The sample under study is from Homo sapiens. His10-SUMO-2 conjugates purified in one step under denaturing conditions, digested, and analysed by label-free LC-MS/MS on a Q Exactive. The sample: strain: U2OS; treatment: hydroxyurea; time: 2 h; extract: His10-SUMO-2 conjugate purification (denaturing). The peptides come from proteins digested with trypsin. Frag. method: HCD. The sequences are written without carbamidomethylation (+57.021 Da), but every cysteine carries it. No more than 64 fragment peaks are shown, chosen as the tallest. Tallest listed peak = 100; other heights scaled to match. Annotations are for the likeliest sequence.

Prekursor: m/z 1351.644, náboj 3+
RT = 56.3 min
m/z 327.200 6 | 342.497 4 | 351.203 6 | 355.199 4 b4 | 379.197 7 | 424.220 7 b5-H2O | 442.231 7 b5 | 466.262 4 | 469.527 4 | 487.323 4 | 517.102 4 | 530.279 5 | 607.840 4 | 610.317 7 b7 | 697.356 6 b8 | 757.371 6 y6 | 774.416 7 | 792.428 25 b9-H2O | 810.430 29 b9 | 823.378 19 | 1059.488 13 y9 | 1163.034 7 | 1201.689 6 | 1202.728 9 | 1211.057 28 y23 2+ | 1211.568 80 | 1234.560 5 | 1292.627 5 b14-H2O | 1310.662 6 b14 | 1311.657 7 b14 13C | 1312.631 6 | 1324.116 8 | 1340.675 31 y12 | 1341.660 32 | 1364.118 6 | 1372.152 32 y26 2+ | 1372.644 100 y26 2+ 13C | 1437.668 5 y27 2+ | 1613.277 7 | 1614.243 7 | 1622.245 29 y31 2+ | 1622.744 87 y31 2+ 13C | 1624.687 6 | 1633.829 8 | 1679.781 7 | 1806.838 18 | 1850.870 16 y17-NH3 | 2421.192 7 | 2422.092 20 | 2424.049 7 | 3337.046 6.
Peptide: SGPISPASIPGSQMPPQPPGSQSESSSHPALSQSPMPQER (confidence 90%)
PTMs: none
Molecular formula: C170H270N50O61S2
Share of listed intensity explained: 58%
Bond coverage: 11 of 39
Protein's organism: Homo sapiens
Precursor neutral mass: 4051.910 Da
Residues whose order the peaks leave open: S1-I4, P6-A7, P10-Q13, P15-Q17, P18-H28, P29-L31, S32-S34, P35-R40